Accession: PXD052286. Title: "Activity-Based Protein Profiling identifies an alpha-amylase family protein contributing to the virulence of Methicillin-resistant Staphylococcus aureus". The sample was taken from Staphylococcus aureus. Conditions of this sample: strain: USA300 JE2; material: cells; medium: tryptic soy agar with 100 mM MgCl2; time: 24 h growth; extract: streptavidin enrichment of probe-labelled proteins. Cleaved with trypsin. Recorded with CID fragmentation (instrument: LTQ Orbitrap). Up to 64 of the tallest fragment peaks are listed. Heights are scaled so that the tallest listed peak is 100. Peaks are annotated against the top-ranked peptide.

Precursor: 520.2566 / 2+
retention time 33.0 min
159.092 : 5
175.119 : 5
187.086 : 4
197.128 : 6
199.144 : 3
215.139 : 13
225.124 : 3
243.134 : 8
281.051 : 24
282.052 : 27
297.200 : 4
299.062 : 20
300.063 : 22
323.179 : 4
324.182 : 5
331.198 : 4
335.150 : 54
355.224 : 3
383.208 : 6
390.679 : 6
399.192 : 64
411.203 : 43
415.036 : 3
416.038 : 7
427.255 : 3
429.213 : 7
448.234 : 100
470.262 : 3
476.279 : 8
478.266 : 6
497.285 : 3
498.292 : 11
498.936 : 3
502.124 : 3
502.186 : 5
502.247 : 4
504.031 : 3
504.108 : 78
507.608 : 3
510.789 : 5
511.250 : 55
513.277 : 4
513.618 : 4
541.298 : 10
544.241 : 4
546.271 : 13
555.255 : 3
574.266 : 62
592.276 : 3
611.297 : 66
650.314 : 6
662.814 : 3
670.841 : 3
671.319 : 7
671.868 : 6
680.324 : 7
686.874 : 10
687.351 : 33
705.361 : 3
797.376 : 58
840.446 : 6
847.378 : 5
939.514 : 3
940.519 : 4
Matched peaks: y1 175.119, y2 335.150, y3 448.234, y4 611.297, y5 797.376, y5(2+) 399.192, b2 243.134, b3 429.213, b4 592.276, b5 705.361, y5-NH3(2+) 390.679, b2-H2O 225.124, b3-H2O 411.203, b4-H2O 574.266, b5-H2O 687.351, b6-H2O 847.378, a2 215.139, precursor-H2O(2+) 511.250, immonium W 159.092
Candidates:
1. EIWYLC[+57.0215]R 99%
Modified residues: carbamidomethylation on C6; Formula: C48H70N12O12S; Monoisotopic mass: 1038.4957 Da; Bond coverage: 5 of 6; Protein match: 1,4-dihydroxy-2-naphthoyl-CoA synthase (menB, Q99V48); Location: 170-176; Taxon: Staphylococcus aureus; Neutral mass: 1038.499 Da; Stretches of unproven order: E1-I2